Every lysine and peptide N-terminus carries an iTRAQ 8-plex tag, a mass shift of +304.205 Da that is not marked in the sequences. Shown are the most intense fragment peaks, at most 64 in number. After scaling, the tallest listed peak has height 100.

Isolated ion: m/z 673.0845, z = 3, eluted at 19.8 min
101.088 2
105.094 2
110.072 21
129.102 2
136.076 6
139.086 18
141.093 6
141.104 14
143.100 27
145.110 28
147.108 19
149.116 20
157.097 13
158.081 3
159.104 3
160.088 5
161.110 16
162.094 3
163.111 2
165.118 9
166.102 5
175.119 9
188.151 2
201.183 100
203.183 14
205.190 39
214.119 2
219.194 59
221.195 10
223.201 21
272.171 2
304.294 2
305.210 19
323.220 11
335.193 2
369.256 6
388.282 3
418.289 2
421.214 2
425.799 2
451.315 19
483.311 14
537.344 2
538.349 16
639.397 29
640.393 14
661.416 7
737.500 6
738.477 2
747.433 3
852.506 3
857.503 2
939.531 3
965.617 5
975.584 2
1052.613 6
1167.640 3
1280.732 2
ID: KIDLSNVTSK (confident, 99%)
Modifications: only the fixed ones
Molecular formula: C68[13C]21H157N22[15N]3O26
Calculated mass: 2016.2347 Da
Precursor error: -1.5 ppm
Matched intensity: 23%
Bond coverage: 9 of 9
Residues the ladder does not order: none
Assigned peaks:
- y1, 451.315
- y2, 538.349
- y3, 639.397
- y4, 738.477
- y5, 852.506
- y6, 939.531
- y7, 1052.613
- y8, 1167.640
- y9, 1280.732
- b1, 737.500
- b1++, 369.256
- b2++, 425.799
- b3, 965.617
- b3++, 483.311
- b6++, 640.393
- intact tag, 305.210

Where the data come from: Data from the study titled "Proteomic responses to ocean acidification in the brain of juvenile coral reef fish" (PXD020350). The analysed material came from Acanthochromis polyacanthus. Sample conditions: material: whole brain; time: juvenile, 5 weeks old; extract: protein, tryptic peptides, SCX fractionated; mixed channels: control and elevated CO2 (short-term, long-term, inter-generational) for sensitive and tolerant parental phenotypes. For digestion, trypsin was used. The instrument used was Q Exactive HF.